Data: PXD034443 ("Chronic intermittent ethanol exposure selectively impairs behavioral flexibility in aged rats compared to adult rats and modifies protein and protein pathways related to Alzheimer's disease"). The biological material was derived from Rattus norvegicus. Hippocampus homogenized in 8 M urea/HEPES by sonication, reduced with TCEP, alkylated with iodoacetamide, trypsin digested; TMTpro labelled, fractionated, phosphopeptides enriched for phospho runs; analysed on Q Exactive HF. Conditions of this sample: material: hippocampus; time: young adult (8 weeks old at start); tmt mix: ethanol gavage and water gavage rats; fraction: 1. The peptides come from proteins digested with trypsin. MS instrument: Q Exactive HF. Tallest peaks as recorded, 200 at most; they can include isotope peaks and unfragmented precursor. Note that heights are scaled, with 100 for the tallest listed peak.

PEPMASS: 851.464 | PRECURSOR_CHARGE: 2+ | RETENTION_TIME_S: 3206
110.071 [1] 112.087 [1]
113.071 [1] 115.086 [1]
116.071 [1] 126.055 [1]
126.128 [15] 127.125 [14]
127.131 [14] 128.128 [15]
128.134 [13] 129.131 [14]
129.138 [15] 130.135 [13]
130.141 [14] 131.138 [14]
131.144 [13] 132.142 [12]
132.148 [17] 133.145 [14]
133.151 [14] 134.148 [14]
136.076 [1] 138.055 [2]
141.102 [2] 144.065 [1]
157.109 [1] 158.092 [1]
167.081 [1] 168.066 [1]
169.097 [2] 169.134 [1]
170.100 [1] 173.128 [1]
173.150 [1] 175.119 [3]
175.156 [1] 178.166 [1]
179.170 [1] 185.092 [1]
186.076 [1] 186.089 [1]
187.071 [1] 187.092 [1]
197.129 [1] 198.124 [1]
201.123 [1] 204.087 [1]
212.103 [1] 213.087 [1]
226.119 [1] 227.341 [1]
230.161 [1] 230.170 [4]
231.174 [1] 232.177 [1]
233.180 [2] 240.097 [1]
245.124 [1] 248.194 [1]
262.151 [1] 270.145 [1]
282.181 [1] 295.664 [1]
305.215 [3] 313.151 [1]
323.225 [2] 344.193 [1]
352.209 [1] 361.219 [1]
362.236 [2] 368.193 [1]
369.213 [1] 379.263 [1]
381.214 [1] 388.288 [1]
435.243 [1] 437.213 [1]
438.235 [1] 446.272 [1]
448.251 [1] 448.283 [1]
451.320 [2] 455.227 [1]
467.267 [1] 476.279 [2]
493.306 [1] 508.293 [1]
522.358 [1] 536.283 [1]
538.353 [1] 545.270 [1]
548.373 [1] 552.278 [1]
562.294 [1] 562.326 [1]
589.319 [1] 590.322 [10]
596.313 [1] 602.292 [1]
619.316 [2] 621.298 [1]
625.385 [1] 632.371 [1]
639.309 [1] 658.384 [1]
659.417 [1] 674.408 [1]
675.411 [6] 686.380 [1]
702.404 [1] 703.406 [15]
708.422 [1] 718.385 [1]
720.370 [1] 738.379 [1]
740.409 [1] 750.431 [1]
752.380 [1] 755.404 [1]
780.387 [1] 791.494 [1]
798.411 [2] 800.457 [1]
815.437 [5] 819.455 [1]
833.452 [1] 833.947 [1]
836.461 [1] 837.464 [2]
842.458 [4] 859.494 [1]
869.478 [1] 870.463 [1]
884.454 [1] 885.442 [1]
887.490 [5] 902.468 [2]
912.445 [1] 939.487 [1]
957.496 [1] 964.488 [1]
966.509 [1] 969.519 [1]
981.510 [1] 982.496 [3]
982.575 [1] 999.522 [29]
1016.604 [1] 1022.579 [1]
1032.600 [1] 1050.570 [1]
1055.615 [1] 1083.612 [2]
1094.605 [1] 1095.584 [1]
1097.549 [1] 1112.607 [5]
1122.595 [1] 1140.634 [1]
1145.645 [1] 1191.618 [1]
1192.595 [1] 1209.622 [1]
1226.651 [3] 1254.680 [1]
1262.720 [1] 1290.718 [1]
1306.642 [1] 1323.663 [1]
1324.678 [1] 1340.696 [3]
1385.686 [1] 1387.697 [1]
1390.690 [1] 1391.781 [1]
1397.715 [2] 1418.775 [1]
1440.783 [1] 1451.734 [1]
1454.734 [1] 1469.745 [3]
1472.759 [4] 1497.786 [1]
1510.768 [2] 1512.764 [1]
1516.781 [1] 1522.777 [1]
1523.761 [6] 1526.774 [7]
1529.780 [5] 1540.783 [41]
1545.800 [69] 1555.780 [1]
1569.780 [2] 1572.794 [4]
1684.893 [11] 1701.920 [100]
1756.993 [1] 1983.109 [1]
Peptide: [TMTpro]-GNNLPSPVGNSVSR (prob. 99%)
Molecular formula: C65[13C]7H121N21[15N]2O24
Stretches of unproven order: none
Ion assignments: y1 (175.12), y2 (262.15), y3 (361.22), y4 (448.25), y5 (562.29), y6 (619.32), y7 (718.39), y8 (815.44), y9 (902.47), y10 (999.52), y11 (1112.61), y12 (1226.65), y13 (1340.70), b1 (362.24), b2 (476.28), b3 (590.32), b4 (703.41), b5 (800.46), b6 (887.49), b8 (1083.61), b9 (1140.63), b10 (1254.68), b12 (1440.78), y1-H2O (157.11), y1-NH3 (158.09), y2-NH3 (245.12), y3-NH3 (344.19), y5-NH3 (545.27), y6-NH3 (602.29), y8-NH3 (798.41), y9-H2O (884.45), y9-NH3 (885.44), y10-H2O (981.51), y10-NH3 (982.50), y11-H2O (1094.61), y11-NH3 (1095.58), y12-NH3 (1209.62), y13-NH3 (1323.66), b4-NH3 (686.38), b6-H2O (869.48), b6-NH3 (870.46), a2 (448.28), a3 (562.33), a4 (675.41), a6 (859.49), a8 (1055.62), p-H2O^2+ (842.46), p (1701.92), int PVGN (368.19), int PSPV (381.21), int PSPVG (438.24), int PVGNS (455.23), int PSPVGN (552.28), imm(R-NH3) (112.09), intact tag (305.22), reporter ion (126.13), reporter ion (127.13), reporter ion (127.13), reporter ion (128.13), reporter ion (128.13), reporter ion (129.13), reporter ion (129.14), reporter ion (130.14), reporter ion (130.14), reporter ion (131.14), reporter ion (131.14), reporter ion (132.14), reporter ion (132.15), reporter ion (133.15), reporter ion (133.15), reporter ion (134.15), y13-NH3 13C (1324.68)